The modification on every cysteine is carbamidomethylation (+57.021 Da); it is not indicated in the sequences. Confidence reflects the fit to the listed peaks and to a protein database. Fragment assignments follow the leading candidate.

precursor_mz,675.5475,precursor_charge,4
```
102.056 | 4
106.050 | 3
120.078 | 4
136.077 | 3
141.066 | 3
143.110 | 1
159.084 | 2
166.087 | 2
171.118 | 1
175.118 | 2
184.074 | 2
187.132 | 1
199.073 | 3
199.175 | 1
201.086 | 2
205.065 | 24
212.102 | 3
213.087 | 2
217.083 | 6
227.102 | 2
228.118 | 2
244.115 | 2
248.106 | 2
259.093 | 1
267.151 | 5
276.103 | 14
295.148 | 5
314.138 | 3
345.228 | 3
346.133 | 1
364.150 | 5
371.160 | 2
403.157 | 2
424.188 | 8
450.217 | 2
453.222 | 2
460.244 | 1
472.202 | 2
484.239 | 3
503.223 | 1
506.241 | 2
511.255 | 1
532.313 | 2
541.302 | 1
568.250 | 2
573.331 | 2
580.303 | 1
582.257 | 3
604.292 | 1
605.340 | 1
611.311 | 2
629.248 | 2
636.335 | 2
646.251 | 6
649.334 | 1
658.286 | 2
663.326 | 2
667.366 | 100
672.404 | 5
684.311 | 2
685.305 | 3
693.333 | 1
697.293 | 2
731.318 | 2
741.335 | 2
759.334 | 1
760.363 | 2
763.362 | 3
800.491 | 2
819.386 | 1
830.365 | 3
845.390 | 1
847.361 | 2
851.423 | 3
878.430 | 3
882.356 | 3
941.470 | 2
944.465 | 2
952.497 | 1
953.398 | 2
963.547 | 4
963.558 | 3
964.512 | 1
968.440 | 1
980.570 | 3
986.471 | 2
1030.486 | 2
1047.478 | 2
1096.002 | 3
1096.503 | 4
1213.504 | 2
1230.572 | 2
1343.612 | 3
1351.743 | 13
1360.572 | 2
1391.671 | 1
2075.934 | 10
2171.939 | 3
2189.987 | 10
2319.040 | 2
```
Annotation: 205.065 -> b2+, 276.103 -> b3+, 217.083 -> y2-H2O+, 646.251 -> b7+, 102.056 -> imm E, 120.078 -> imm F, 136.077 -> imm Y, 212.102 -> b3-CH4SO+, 830.365 -> b9+, 106.050 -> y1+, 141.066 -> b2-CH4SO+, 685.305 -> y18+++, 1047.478 -> y19-NH3++, 741.335 -> b8-H2O+, 248.106 -> a3+, 759.334 -> b8+
Match: M(ox)GAPESGLAEYLFDKHTLGDSDNES [highly likely]
Molecular formula: C114H171N29O45S | Calculated monoisotopic mass: 2698.1705 Da | Precursor error: -3.5 ppm | Cleavages seen: 6 of 24 | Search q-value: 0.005 | Organism: Homo sapiens | Stretches of unproven order: M1-G2, P4-G7, E10-E24

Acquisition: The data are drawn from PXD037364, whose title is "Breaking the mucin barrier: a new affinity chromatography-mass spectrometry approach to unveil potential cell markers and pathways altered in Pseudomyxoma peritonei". Organisms in this study: Homo sapiens and Trypanosoma cruzi cruzi. Cleavage enzyme: trypsin. Instrument = TripleTOF 6600.